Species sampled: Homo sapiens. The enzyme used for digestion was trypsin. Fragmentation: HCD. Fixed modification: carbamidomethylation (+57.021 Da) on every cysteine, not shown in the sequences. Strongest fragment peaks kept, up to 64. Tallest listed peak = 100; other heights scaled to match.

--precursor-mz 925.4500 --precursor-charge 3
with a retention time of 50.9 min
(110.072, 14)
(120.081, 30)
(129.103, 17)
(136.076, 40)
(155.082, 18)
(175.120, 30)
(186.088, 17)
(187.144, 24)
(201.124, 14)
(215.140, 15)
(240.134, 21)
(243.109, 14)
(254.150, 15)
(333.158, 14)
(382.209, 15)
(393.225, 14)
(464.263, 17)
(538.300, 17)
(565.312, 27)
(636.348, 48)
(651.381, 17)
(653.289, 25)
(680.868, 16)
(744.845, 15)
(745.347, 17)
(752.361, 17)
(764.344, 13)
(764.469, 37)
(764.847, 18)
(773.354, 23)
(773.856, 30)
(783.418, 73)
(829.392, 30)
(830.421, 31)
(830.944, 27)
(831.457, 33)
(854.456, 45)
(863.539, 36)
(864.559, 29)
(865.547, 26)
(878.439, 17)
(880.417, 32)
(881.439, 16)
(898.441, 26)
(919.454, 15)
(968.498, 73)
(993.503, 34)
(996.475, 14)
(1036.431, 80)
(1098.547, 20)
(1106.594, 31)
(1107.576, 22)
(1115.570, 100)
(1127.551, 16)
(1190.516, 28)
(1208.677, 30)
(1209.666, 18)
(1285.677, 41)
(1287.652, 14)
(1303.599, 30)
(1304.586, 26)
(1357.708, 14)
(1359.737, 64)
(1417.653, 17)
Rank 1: TLGEYHGYDPGINAGIFNAFATAAFR isolated at M+1 - fairly high
Elemental formula: C128H181N33O37 | Calculated monoisotopic mass: 2772.3296 Da | Cleavages seen: 15 of 25 | Protein match: Peroxidasin homolog (PXDN, Q92626) | Species: Homo sapiens | Precursor neutral mass: 2773.328 Da (M+1 peak)
Assignments:
| m/z | ion |
|---|---|
| 1115.57 | y10 |
| 968.50 | y9 |
| 783.42 | y7 |
| 636.35 | y6 |
| 854.46 | y8 |
| 1285.68 | y12 |
| 136.08 | imm. Y |
| 120.08 | imm. F |
| 175.12 | y1 |
| 773.86 | b15^2 13C |
| 1303.60 | b12 |
| 1190.52 | b11 |
| 565.31 | y5 |
| 187.14 | a2 |
| 773.35 | b15^2 |
| 1098.55 | y10-NH3 |
| 764.85 | b15-NH3^2 |
| 155.08 | internal PG |
| 745.35 | b14^2 13C |
| 464.26 | y4 |
| 186.09 | internal NA |
| 1417.65 | b13 |
| 254.15 | b3-H2O |
| 215.14 | b2 |
| 382.21 | internal PGIN |
| 919.45 | prec-NH3^3 |
| 744.85 | b14^2 |
| 333.16 | internal FNA |
| 110.07 | imm. H |
| 243.11 | internal NAG |
| 393.23 | y3 |
| 764.34 | b15-H2O^2 |